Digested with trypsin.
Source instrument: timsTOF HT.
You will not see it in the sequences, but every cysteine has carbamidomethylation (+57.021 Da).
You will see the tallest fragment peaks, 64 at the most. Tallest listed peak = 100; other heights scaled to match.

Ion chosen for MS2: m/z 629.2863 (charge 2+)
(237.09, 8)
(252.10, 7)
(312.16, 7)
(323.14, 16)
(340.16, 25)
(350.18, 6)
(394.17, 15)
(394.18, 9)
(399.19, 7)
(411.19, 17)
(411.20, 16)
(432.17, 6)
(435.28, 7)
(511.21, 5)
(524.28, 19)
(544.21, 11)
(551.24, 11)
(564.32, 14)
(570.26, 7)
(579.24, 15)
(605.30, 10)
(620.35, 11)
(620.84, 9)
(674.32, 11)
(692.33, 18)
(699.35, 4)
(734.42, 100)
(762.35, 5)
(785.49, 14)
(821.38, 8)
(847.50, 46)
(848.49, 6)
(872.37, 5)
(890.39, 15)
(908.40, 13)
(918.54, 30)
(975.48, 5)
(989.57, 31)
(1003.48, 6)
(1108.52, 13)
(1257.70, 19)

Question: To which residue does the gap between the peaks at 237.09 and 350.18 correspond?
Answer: The residue matching the gap of 113.09 is leucine or isoleucine (L/I), residue mass 113.08.

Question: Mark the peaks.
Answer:
237.09 → y2 +SM
350.18 → y3 +L
432.17 → b4
579.24 → b5 +F
692.33 → b6 +L
821.38 → b7 +E
908.40 → b8 +S
1108.52 → b10 +LS
674.32 → b6-18
890.39 → b8-18
1003.48 → b9-18
551.24 → a5

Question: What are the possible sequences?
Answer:
1) DTSQFLESLSM: 99%

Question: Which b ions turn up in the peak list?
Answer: b4, b5, b6, b7, b8 and b10.

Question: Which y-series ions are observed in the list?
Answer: y2 and y3.